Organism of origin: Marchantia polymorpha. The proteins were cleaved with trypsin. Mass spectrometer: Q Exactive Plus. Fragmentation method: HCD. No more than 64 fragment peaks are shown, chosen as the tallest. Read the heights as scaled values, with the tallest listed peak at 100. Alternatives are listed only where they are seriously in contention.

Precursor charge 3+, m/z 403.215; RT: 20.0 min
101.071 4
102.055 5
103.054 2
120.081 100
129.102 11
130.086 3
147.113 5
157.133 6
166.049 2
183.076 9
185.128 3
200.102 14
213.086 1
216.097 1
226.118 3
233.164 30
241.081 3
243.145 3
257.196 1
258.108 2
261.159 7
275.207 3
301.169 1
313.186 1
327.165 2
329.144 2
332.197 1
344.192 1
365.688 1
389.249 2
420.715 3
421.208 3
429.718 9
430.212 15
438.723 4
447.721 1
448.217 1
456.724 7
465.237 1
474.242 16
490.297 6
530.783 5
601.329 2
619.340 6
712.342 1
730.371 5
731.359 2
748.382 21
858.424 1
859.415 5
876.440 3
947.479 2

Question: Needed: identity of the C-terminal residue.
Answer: Lysine [K].

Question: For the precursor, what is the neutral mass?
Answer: Multiplying (m/z − 1.00728) by 3 gives a neutral mass of 1206.623 Da.

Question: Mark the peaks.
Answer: {"147.113": "y1", "275.207": "y2", "389.249": "y3", "490.297": "y4", "619.340": "y5", "748.382": "y6", "876.440": "y7", "438.723": "y7^2", "947.479": "y8", "474.242": "y8^2", "530.783": "y9^2", "261.159": "b2", "332.197": "b3", "129.102": "y1-H2O", "130.086": "y1-NH3", "257.196": "y2-H2O", "601.329": "y5-H2O", "301.169": "y5-H2O^2", "730.371": "y6-H2O", "731.359": "y6-NH3", "365.688": "y6-H2O^2", "858.424": "y7-H2O", "859.415": "y7-NH3", "429.718": "y7-H2O^2", "430.212": "y7-NH3^2", "465.237": "y8-H2O^2", "233.164": "a2", "157.133": "internal LA-CO", "185.128": "internal LA", "200.102": "internal AQ", "216.097": "internal TN", "243.145": "internal NK", "258.108": "internal QE", "313.186": "internal LAQ", "329.144": "internal AQE", "344.192": "internal TNK", "101.071": "imm(Q)", "102.055": "imm(E)", "120.081": "imm(F)"}

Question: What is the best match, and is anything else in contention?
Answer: FLAQEETNKK
How sure: 99%
Other contenders: nothing close

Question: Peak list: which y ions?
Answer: y1, y2, y3, y4, y5, y6, y7, y8 and y9.

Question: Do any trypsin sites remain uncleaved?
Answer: The sequence shows 1: after K9.

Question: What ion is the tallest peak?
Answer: The signal at m/z 120.081 corresponds to imm(F), namely the immonium ion of phenylalanine.